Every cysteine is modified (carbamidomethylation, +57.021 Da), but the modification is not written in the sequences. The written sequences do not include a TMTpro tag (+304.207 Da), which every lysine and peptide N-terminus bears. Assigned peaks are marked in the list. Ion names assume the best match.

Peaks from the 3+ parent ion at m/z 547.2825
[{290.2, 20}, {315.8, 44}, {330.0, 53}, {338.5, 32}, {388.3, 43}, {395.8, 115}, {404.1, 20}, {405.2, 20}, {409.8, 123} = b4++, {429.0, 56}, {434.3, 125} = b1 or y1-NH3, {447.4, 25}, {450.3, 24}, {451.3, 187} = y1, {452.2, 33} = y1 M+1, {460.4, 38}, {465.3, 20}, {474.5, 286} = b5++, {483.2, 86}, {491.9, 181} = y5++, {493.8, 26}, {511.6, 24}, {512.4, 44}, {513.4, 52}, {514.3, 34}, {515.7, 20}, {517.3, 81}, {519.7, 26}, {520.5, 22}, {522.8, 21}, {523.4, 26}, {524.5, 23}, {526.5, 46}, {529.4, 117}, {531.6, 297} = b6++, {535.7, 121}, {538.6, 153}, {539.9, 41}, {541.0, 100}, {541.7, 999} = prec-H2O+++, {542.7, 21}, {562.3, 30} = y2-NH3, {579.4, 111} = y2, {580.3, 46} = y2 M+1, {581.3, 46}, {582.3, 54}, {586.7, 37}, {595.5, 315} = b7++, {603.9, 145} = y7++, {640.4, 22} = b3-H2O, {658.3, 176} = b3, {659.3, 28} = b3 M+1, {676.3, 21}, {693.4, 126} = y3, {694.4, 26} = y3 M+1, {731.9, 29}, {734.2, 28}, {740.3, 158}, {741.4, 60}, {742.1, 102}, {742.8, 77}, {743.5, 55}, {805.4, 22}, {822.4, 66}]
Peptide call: ESHCENQK
Match confidence: 99%
Mods: only the fixed ones | Elemental formula: C55[13C]14H112N16[15N]4O23S | From protein: Bromodomain-containing protein 1 (BRD1, O95696) | Species: Homo sapiens | Residues the ladder does not order: S2-H3

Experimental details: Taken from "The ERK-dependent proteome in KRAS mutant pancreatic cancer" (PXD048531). Sampled organism(s): Homo sapiens. The sample: material: cultured cells; health: pancreatic ductal adenocarcinoma (KRAS mutant); extract: total peptides (global proteome); multiplexed conditions: SCH772984 1 uM vs vehicle (DMSO), 1 h and 24 h; fraction: 8. The digesting enzyme was trypsin. Which instrument and fragmentation? Orbitrap Fusion Lumos and CID. Fragment tolerance: 0.5 m/z.